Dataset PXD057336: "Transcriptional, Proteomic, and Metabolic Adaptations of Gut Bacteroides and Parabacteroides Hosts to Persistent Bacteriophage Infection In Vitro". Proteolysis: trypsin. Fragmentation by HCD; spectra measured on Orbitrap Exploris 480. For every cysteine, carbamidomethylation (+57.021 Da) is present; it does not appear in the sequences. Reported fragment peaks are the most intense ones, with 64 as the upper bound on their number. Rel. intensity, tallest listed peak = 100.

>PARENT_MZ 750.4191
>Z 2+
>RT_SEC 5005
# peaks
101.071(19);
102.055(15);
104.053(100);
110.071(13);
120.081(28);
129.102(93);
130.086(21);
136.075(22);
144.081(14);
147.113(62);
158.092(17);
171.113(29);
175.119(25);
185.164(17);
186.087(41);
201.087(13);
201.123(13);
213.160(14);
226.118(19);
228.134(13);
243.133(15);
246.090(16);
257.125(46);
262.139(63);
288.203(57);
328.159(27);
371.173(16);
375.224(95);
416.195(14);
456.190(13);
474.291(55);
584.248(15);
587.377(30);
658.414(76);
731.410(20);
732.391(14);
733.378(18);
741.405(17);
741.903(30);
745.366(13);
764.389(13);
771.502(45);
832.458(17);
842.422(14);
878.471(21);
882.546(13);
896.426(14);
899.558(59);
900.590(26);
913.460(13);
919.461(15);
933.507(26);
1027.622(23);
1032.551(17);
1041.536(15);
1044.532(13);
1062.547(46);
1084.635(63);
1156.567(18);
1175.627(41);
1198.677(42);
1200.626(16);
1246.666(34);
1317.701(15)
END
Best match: LGMNGQQIALVLDK
Estimated probability: 0.99
Modified residues: none | Elemental formula: C65H114N18O20S | Mass error: +3.9 ppm | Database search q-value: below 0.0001
Assignments: immonium Q at 101.071 | immonium M at 104.053 | y1-H2O at 129.102 | y1-NH3 at 130.086 | y1 at 147.113 | int. GQ-CO at 158.092 | b2 at 171.113 | int. LV-CO at 185.164 | int. GQ at 186.087 | int. LV at 213.160 | int. MN at 246.090 | int. QQ at 257.125 | y2 at 262.139 | y3 at 375.224 | b4 at 416.195 | b5-NH3 at 456.190 | y4 at 474.291 | b6-NH3 at 584.248 | y5 at 587.377 | y6 at 658.414 | p-H2O++ at 741.405 | p-NH3++ at 741.903 | y7 at 771.502 | b8 at 842.422 | b9-NH3 at 896.426 | y8 at 899.558 | b9 at 913.460 | y9 at 1027.622 | y10 at 1084.635 | y11 at 1198.677